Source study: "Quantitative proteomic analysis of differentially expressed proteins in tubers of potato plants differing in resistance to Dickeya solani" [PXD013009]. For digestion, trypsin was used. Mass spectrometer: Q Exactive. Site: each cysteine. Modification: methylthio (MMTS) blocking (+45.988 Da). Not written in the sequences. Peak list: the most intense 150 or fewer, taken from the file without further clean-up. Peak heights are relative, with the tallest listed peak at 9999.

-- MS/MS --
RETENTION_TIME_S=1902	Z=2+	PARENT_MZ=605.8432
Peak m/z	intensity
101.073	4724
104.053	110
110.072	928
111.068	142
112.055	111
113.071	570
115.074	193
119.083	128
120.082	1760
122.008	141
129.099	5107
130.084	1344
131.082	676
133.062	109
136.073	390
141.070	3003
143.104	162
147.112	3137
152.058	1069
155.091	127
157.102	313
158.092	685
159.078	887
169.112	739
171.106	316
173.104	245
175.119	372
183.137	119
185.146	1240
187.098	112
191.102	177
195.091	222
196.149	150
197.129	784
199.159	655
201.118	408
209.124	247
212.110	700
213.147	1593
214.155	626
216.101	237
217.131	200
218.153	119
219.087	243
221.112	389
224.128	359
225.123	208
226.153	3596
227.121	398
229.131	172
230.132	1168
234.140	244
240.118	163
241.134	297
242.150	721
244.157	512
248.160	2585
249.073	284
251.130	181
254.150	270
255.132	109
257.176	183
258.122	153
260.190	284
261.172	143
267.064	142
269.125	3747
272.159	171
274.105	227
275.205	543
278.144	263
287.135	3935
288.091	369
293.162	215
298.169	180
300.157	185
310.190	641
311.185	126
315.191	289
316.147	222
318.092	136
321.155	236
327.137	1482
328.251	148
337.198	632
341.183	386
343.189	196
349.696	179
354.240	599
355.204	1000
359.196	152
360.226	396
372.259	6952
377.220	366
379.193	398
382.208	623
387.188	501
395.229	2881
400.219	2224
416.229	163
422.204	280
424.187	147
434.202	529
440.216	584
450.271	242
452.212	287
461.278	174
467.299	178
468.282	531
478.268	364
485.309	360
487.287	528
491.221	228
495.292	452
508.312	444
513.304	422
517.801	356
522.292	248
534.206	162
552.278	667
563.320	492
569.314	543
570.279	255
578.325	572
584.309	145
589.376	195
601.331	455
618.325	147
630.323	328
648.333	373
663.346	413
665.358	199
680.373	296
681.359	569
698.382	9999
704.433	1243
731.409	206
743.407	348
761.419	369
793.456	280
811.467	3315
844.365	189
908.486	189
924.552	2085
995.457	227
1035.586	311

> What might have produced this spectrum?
{"GTQLLPNDPKK": "99%"}

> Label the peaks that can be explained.
| m/z | ion |
|---|---|
| 147.112 | y1 |
| 275.205 | y2 |
| 372.259 | y3 |
| 487.287 | y4 |
| 601.331 | y5 |
| 698.382 | y6 |
| 349.696 | y6 2+ |
| 811.467 | y7 |
| 924.552 | y8 |
| 159.078 | b2 |
| 287.135 | b3 |
| 400.219 | b4 |
| 513.304 | b5 |
| 130.084 | y1-NH3 |
| 584.309 | y5-NH3 |
| 680.373 | y6-H2O |
| 681.359 | y6-NH3 |
| 341.183 | y6-NH3 2+ |
| 793.456 | y7-H2O |
| 1035.586 | y9-NH3 |
| 517.801 | y9-H2O 2+ |
| 269.125 | b3-H2O |
| 382.208 | b4-H2O |
| 495.292 | b5-H2O |
| 131.082 | a2 |
| 485.309 | a5 |
| 214.155 | int QL-CO |
| 226.153 | int PK |
| 242.150 | int QL |
| 440.216 | int LPND |
| 552.278 | int PNDPK |

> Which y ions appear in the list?
y1, y2, y3, y4, y5, y6, y7 and y8.

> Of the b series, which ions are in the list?
b2, b3, b4 and b5.